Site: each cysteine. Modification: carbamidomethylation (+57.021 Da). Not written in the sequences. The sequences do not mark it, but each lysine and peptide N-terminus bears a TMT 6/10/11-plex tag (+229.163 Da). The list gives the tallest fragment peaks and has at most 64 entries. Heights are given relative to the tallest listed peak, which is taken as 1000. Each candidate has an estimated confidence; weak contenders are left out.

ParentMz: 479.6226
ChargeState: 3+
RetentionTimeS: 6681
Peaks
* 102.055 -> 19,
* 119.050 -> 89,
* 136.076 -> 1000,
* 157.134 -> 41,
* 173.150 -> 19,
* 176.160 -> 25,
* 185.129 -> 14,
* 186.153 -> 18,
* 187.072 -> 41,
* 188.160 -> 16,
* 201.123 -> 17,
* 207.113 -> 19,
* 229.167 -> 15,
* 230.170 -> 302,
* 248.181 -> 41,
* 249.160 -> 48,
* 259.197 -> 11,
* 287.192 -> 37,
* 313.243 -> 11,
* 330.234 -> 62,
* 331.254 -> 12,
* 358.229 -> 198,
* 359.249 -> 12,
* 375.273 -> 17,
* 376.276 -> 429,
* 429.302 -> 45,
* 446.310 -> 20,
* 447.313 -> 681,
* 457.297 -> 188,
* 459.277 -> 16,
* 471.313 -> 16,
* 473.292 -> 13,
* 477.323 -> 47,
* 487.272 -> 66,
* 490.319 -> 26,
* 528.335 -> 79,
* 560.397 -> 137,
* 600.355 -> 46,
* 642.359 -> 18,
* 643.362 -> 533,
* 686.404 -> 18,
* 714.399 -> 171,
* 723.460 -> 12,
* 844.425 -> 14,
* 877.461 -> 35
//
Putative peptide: GAVADAYLAK
How sure: 99%
Mods: only the fixed ones
Stretches of unproven order: none
Peaks accounted for:
Imm-Y 136.076
y2 447.313
b5 643.362
y1 376.276
tag ion 230.170
b2 358.229
b3 457.297
b6 714.399
y3 560.397
b4 528.335
a2 330.234
a3 429.302
int. LA-CO 157.134
int. AD 187.072
b1 287.192
b7 877.461
a6 686.404
int. LA 185.129
y1-NH3 359.249
y4 723.460
a1 259.197

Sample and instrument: The biological source of the sample is Emiliania huxleyi. Digestion: trypsin. Setup: Q Exactive HF, HCD.